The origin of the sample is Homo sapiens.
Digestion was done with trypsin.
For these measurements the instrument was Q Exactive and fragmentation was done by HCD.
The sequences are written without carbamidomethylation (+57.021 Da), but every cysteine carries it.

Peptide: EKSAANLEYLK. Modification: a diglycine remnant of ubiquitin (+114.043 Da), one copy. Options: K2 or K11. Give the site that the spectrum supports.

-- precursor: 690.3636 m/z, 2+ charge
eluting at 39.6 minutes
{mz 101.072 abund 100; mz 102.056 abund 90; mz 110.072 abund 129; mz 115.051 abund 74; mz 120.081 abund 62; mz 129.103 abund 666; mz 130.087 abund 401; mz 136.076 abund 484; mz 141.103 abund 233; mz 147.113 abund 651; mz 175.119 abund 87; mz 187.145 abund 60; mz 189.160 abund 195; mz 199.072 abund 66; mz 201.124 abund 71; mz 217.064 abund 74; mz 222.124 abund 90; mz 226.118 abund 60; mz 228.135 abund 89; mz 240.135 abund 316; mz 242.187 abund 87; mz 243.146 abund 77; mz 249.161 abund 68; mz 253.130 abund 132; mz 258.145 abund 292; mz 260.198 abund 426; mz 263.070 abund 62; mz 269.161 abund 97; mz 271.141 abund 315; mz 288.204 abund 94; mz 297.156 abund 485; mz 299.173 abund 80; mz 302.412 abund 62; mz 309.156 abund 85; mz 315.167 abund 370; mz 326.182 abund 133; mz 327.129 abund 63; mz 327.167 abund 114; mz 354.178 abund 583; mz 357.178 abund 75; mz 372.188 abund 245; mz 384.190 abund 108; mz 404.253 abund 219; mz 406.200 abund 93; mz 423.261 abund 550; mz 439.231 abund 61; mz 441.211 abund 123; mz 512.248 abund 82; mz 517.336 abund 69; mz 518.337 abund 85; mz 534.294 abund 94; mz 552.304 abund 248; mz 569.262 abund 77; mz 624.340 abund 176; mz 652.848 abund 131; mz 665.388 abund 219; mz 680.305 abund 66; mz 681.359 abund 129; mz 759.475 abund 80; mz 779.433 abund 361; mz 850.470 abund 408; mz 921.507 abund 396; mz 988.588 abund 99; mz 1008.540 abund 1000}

The modification is on K2: EK(gg)SAANLEYLK. K2, not K11, is consistent with y1+ at 147.113, y3+ at 423.261 and y9+ at 1008.540.

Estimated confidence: confident
Ions assigned: 1008.540 -> y9+; 129.103 -> y1-H2O+; 147.113 -> y1+; 354.178 -> b2-H2O+; 423.261 -> y3+; 136.076 -> imm. Y; 260.198 -> y2+; 850.470 -> y7+; 130.087 -> y1-NH3+; 921.507 -> y8+; 779.433 -> y6+; 552.304 -> y4+; 372.188 -> b2+; 665.388 -> y5+; 681.359 -> precursor-H2O++; 441.211 -> b3-H2O+; 534.294 -> y4-H2O+; 406.200 -> b7-NH3++; 102.056 -> a1+; 228.135 -> int. NL; 242.187 -> y2-H2O+; 512.248 -> b4-H2O+; 299.173 -> int. ANL; 357.178 -> int. NLE